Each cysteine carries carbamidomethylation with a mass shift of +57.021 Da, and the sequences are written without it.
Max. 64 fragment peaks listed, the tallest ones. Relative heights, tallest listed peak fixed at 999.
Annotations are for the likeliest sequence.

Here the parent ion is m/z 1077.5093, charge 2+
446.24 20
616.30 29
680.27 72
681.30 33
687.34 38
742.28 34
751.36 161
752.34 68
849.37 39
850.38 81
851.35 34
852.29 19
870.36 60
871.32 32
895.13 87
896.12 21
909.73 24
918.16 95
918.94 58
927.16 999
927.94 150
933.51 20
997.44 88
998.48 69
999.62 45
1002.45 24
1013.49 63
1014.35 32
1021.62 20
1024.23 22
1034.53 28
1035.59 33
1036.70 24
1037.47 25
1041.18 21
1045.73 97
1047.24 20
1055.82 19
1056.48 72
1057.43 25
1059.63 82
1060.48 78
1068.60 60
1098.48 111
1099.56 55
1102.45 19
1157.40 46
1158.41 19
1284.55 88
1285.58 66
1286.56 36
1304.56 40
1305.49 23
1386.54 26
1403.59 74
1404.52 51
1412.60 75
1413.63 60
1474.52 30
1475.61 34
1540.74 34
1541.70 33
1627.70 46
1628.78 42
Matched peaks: 927.16 -> y16 2+; 751.36 -> y7; 1098.48 -> y10; 918.16 -> y16-H2O 2+; 997.44 -> y9; 1284.55 -> y11; 850.38 -> y8; 1412.60 -> y12; 1403.59 -> b11; 1056.48 -> b8; 680.27 -> y6; 998.48 -> y9 M+1; 752.34 -> y7 M+1; 1285.58 -> y11 M+1; 1413.63 -> y12 M+1; 870.36 -> b7; 1068.60 -> precursor-H2O 2+; 1099.56 -> y10 M+1; 1404.52 -> b11 M+1; 1627.70 -> y14; 1157.40 -> b9; 1628.78 -> y14 M+1; 1304.56 -> b10; 1475.61 -> b12 M+1; 742.28 -> b6; 1540.74 -> y13; 851.35 -> y8 M+1; 1541.70 -> y13 M+1; 681.30 -> y6 M+1; 871.32 -> b7 M+1; 1474.52 -> b12; 1386.54 -> b11-NH3; 1057.43 -> b8 M+1; 1305.49 -> b10 M+1; 446.24 -> y4; 1158.41 -> b9 M+1
Assignment: WDPQSQQWTFVASM[+15.9949]SIAR [0.99]
Mods: oxidation on M14
Theoretical neutral mass: 2153.0000 Da
Intensity explained: 72%
Bond coverage: 11 of 17
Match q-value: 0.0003

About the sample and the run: Sample conditions: run type: standard; material: synthetic tryptic peptide pool. Mass spectrometer Orbitrap Fusion ETD, fragmentation CID. Fragments were measured at unit resolution, so match them within 0.5 m/z. Origin: chemical peptide synthesis.